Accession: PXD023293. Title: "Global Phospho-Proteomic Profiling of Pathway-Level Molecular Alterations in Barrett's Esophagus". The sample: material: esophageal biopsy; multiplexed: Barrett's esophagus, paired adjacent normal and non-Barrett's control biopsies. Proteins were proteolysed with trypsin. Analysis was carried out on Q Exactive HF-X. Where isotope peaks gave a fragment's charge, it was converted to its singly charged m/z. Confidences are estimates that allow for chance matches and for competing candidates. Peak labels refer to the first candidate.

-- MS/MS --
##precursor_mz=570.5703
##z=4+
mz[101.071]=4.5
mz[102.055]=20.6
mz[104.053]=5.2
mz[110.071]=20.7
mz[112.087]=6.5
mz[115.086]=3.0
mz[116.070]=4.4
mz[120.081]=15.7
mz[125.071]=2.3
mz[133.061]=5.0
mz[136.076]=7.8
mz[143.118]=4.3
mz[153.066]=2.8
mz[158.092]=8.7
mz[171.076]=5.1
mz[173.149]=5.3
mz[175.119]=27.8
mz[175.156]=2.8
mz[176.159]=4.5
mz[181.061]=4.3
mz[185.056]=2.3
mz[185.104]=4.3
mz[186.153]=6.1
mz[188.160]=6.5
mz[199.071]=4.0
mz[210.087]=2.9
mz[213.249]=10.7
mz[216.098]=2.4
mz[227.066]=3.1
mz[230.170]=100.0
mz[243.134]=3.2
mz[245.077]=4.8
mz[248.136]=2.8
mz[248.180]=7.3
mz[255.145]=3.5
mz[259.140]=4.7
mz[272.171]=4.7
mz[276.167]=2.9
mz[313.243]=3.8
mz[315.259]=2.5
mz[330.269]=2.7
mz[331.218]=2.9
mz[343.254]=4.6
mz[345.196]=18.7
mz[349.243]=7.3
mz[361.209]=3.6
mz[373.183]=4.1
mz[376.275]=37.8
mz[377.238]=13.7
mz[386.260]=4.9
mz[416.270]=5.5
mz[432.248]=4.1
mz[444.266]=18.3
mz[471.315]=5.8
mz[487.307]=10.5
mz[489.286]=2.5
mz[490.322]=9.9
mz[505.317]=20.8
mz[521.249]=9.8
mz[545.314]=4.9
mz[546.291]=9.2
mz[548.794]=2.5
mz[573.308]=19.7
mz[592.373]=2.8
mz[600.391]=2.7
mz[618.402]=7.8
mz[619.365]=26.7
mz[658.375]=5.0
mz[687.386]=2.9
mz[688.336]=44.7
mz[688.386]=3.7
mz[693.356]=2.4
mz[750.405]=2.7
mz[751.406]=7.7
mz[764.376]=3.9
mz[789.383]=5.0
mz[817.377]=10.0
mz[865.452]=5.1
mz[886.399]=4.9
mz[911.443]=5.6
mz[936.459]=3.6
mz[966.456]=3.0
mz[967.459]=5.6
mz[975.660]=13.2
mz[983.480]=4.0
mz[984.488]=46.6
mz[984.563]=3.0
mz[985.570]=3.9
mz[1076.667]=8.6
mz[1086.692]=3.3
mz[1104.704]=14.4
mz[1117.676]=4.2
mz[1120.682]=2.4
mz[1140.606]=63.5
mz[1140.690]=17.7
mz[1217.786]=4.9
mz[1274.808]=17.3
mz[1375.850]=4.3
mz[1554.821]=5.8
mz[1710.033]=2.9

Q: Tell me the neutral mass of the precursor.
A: The expression (m/z − 1.00728) × 4 evaluates to 2278.252 Da.

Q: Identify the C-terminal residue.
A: The residue is lysine (K).

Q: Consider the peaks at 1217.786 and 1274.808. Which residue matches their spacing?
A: With a residue mass of 57.021, glycine (G) matches the gap of 57.022.

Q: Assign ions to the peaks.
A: intact tag at 230.170, b4+ at 688.336, y1+ at 376.275, y2+ at 505.317, immonium E at 102.055, b3+ at 573.308, b1+ at 345.196, b2+ at 444.266, y7+ at 1274.808, y5+ at 1104.704, y4+ at 975.660, y2-H2O+ at 487.307, b5+ at 817.377, y3+ at 618.402, a2+ at 416.270, a5+ at 789.383, b6-H2O+ at 886.399, a3+ at 545.314, y6+ at 1217.786, y8+ at 1375.850, y5-H2O+ at 1086.692, y3-H2O+ at 600.391

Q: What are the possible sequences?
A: [+229.1629]-DVEDESTGLEK[+229.1629]IEK[+229.1629] - very strong, 99%

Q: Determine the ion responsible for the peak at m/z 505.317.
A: Ion: y2+. m/z: 505.317. Corresponds to the last 2 residues (EK), charge 1+.

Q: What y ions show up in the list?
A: y1, y2, y3, y4, y5, y6, y7 and y8.